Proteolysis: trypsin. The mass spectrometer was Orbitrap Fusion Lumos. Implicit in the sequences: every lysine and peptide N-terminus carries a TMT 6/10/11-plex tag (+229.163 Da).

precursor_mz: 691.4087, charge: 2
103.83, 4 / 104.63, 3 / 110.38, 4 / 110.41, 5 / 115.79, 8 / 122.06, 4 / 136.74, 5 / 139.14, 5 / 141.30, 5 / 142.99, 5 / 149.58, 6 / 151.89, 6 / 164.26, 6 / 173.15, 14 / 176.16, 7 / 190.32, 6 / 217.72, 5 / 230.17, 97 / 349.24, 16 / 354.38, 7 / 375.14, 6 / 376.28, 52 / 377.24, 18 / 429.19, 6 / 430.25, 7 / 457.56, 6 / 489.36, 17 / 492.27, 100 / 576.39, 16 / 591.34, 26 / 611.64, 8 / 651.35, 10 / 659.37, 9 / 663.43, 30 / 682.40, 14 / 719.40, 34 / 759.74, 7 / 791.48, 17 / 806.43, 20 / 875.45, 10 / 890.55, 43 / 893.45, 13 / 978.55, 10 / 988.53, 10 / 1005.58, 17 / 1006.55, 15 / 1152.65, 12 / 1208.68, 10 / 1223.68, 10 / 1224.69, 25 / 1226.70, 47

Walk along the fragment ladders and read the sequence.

Charge 2+ and m/z 691.4087 put the neutral mass of the precursor at 1380.803 Da.

The y ions, taken from the C-terminus, build up from water plus a proton (19.018):
y1 376.28: +357.26 = K(+229.16)
y2 489.36: +113.08 = L/I
y3 576.39: +87.03 = S
y4 663.43: +87.04 = S
y5 791.48: +128.05 = Q
y6 890.55: +99.07 = V
y7 1005.58: +115.03 = D
Beyond the last y ion, up to the whole peptide (MH+): 376.23 = F with the terminal +229.16

Reading from the N-terminal end, the b series starts at a proton (1.007):
b1 377.24: +376.23 = F with the terminal +229.16
b2 492.27: +115.03 = D
b3 591.34: +99.07 = V
b4 719.40: +128.06 = Q
b5 806.43: +87.03 = S
b6 893.45: +87.02 = S
b7 1006.55: +113.10 = L/I
Final b -> MH+ less water: 357.25 = K(+229.16)

We match the spectrum to FDVQSSLK, calculated mass 1380.802 Da. The masses do not tell L from I, so that choice is not read from the ladders.

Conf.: near certain, 99%
Annotated peaks:
492.27 b2
230.17 tag ion
376.28 y1
890.55 y6
719.40 b4
663.43 y4
591.34 b3
806.43 b5
377.24 b1
791.48 y5
489.36 y2
1005.58 y7
349.24 a1
576.39 y3
1006.55 b7
682.40 parent-H2O++
893.45 b6
988.53 b7-H2O
875.45 b6-H2O
978.55 a7